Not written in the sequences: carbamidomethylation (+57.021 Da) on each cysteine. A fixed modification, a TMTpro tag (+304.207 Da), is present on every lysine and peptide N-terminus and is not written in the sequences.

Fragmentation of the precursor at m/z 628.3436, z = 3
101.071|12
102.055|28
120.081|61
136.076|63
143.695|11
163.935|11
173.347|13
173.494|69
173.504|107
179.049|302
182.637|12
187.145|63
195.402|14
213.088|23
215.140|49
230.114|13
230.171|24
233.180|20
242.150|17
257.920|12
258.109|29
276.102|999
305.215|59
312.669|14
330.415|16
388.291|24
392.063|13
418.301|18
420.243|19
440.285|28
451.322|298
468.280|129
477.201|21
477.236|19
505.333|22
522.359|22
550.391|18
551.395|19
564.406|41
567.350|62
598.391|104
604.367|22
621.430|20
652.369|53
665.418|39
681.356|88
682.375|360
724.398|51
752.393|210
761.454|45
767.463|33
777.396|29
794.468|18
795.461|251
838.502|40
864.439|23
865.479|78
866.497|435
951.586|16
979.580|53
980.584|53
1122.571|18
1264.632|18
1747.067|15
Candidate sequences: {"DFGGAIQEYFK": "secure"}
Mods: only the fixed ones
Molecular formula: C76[13C]14H133N15[15N]4O24
Precursor error: -1.7 ppm
Explained intensity: 24%
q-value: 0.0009
Protein: tRNA (guanine(6)-N(2))-methyltransferase THUMP3 (Thumpd3, P97770)
Organism: Mus musculus
Precursor neutral mass: 1882.009 Da
Fragment annotation:
101.071 → imm Q
102.055 → imm E
120.081 → imm F
136.076 → imm Y
242.150 → GAI internal
305.215 → cleaved tag
420.243 → b1
451.322 → y1
598.391 → y2
681.356 → b4
724.398 → a5
752.393 → b5
761.454 → y3
865.479 → b6
1122.571 → b8

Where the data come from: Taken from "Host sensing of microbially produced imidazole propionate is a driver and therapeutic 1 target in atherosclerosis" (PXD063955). The sample is from Mus musculus. Proteins were proteolysed with trypsin. The measurements used Orbitrap Fusion as the mass spectrometer and HCD for fragmentation.